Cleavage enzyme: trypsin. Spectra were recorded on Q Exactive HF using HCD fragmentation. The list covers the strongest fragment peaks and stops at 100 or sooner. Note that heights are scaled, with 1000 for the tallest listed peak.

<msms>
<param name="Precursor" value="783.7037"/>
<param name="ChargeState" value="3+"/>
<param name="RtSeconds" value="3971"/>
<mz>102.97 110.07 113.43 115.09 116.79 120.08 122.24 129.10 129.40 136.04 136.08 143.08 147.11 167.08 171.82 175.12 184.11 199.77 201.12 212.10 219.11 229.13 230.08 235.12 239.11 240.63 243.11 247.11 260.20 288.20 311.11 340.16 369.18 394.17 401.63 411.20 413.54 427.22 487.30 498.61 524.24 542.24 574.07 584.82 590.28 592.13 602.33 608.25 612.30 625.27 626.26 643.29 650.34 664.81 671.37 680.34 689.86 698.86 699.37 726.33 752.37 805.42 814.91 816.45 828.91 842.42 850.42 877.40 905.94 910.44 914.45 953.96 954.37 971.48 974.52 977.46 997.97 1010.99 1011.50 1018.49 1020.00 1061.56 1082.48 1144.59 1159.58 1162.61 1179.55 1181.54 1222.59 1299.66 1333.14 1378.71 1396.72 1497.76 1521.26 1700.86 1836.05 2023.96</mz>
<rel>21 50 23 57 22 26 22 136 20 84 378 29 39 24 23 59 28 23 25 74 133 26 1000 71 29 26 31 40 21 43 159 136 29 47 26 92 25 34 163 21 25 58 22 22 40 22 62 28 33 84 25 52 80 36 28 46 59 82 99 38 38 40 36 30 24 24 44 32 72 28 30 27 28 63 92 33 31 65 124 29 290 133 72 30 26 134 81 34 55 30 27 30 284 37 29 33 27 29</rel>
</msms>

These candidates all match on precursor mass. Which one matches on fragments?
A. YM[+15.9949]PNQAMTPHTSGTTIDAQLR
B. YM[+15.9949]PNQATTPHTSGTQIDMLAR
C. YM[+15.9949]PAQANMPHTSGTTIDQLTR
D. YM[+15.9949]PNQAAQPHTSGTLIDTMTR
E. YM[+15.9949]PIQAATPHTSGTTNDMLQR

Choice A, YM[+15.9949]PNQAMTPHTSGTTIDAQLR.

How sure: confident
Explained peaks:
imm(Y): 136.08
y19(2+): 1020.00
y13: 1396.72
y4: 487.30
b2: 311.11
internal-PNQ: 340.16
y11: 1162.61
y10: 1061.56
y19-NH3(2+): 1011.50
y13(2+) M+1: 699.37
internal-PNQA: 411.20
y9: 974.52
y13(2+): 698.86
y12(2+): 650.34
internal-PN: 212.10
y17-NH3(2+): 905.94
internal-PH: 235.12
y19-H2O(2+): 1010.99
y18(2+): 971.48
y5: 602.33
y13-H2O(2+): 689.86
y1: 175.12
internal-PNQAM: 542.24
internal-PNQAMT: 643.29
imm(H): 110.07
y19(3+): 680.34
y16(2+): 850.42
y2: 288.20
b2-CH4SO: 247.11
y14: 1497.76
y15(2+): 814.91
internal-NQ: 243.11
y17(2+): 914.45
y7: 816.45
y13-H2O: 1378.71
y11-H2O: 1144.59
y12: 1299.66
internal-PN-CO: 184.11